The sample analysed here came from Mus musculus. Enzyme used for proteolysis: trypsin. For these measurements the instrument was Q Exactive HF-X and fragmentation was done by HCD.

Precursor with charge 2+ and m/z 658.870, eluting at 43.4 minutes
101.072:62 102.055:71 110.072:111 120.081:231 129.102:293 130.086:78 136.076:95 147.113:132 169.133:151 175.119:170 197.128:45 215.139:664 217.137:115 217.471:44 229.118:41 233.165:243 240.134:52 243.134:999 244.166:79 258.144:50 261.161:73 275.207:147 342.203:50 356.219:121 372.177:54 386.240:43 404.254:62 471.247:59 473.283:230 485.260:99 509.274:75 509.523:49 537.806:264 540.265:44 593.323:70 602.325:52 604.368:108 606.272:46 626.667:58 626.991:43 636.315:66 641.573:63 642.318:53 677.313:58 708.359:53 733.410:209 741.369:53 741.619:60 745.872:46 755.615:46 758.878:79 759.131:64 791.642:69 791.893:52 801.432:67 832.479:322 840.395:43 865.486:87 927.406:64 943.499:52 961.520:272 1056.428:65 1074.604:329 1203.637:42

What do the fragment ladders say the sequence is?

Precursor m/z 658.870 at 2+ works out to 1315.725 Da neutral mass.

From the C-terminus, the y series, with water plus one proton (19.018) as its origin:
y1 147.113: +128.095 = K
y2 275.207: +128.094 = K
y3 404.254: +129.047 = E
y5 604.368: +200.114 = maybe L/I + S, or T + V; order not shown
y6 733.410: +129.042 = E
y7 832.479: +99.069 = V
y8 961.520: +129.041 = E
y9 1074.604: +113.084 = L/I
y10 1203.637: +129.033 = E
Difference between MH+ and the last y ion: 113.10 = L/I

From the N-terminus, the b series, with one proton (1.007) as its origin:
b2 243.134: +242.127 = maybe E + L/I, or K + N; order not shown
b3 356.219: +113.085 = L/I
b4 485.260: +129.041 = E

Reading, N- to C-terminus: LELEVE[gap 200.114]EKK (unresolved stretches are given as masses). L stands for leucine or isoleucine, which have the same mass.

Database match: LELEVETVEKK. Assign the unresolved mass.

200.114 = TV (calculated 200.116)
Whole peptide: calculated 1315.723 Da, measured 1315.725.

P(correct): 0.99
Labelled peaks: y1 (147.11), y2 (275.21), y3 (404.25), y5 (604.37), y6 (733.41), y7 (832.48), y8 (961.52), y9 (1074.60), y9++ (537.81), y10 (1203.64), y10++ (602.33), b2 (243.13), b3 (356.22), b4 (485.26), y1-H2O (129.10), y1-NH3 (130.09), y3-H2O (386.24), y10-H2O++ (593.32), a2 (215.14), internal-EV (229.12), internal-EK-H2O (240.13), internal-EK (258.14), internal-LEV (342.20), internal-ELE (372.18), internal-ELEV (471.25), imm. E (102.06)